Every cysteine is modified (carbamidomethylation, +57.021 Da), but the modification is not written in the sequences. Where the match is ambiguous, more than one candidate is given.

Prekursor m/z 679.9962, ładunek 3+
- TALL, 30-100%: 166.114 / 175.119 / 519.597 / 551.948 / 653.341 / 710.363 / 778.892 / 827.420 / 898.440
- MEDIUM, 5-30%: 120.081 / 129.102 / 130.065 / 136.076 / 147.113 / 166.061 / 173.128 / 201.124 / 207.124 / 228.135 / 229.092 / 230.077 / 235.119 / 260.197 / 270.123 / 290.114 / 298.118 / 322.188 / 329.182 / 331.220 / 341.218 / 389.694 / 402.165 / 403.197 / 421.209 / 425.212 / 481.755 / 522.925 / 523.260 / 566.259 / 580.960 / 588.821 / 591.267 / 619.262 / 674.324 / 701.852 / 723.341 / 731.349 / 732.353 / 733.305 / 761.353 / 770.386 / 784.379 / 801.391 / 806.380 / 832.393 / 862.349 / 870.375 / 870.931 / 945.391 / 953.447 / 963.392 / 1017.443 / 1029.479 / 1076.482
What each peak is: 175.119: y1 +R, 331.220: y2 +R, 166.114: y2^2, 389.694: y7^2, 425.212: y8^2 +A, 481.755: y9^2 +L, 588.821: y11^2 +TI, 653.341: y12^2 +E, 710.363: y13^2 +N, 778.892: y14^2 +H, 827.420: y15^2 +P, 551.948: y15^3, 870.931: y16^2 +S, 580.960: y16^3, 298.118: b2 +[-17.0265]-QW, 619.262: b5 +SPH, 733.305: b6 +N, 862.349: b7 +E, 963.392: b8 +T, 1076.482: b9 +I, 674.324: b12^2 +LAS, 761.353: y7-NH3, 832.393: y8-NH3, 701.852: y13-NH3^2, 770.386: y14-NH3^2, 945.391: b8-H2O, 270.123: a2, 591.267: a5, 207.124: internal PH-CO, 235.119: internal PH
Putative peptide: [-17.0265]-QWSPHNETILASSGTDRR
P(correct): 0.99
Calculated mass: 2036.9664 Da
Protein match: Histone-binding protein RBBP4 (RBBP4, Q09028)
Position in protein: 324-341
Protein's organism: Homo sapiens
Measured neutral mass: 2036.967 Da
Order taken from the database: Q1-W2, S13-D16

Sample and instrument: organism=Homo sapiens. The sample: clinical group: histologically normal; time: adult; material: monocytes; extract: basic reversed-phase peptide fractionation; method: basic reversed-phase fractionation, LTQ Orbitrap Elite; fraction: 07. Spectra were acquired by HCD fragmentation.